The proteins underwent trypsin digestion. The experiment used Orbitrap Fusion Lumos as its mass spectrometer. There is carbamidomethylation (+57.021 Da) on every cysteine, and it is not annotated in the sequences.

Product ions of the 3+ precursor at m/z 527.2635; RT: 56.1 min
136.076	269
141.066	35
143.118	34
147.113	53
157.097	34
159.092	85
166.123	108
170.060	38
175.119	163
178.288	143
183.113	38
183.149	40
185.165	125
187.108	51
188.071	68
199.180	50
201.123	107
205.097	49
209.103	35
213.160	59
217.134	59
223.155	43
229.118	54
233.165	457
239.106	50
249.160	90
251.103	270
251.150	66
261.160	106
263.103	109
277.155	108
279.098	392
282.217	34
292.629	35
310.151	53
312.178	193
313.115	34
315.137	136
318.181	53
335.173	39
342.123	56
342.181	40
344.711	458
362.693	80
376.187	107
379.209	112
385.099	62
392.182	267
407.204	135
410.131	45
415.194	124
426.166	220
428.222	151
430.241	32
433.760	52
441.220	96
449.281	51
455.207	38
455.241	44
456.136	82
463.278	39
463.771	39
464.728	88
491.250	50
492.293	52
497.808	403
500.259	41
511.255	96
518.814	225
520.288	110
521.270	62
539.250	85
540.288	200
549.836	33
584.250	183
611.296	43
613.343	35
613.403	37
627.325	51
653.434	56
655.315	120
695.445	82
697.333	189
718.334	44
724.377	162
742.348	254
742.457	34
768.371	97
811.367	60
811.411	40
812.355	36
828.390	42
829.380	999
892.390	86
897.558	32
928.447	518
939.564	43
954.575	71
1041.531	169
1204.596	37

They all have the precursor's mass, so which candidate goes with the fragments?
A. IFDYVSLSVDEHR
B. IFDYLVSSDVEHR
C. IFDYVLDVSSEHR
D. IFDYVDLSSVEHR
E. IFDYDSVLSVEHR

Answer: B
Tally of matched b and y ions: 12 for A, 16 for B, 11 for C, 11 for D and 11 for E.

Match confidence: firm, 99%
Fragment assignments:
- y1, 175.119
- y2, 312.178
- y3, 441.220
- y4, 540.288
- y5, 655.315
- y6, 742.348
- y7, 829.380
- y7^2, 415.194
- y8, 928.447
- y8^2, 464.728
- y9, 1041.531
- y9^2, 521.270
- y10, 1204.596
- b2, 261.160
- b3, 376.187
- b4, 539.250
- y7-18, 811.367
- y7-17, 812.355
- a2, 233.165
- a4, 511.255
- internal-DYL, 392.182
- internal-FDY, 426.166
- internal-DYLV, 491.250
- Imm-Y, 136.076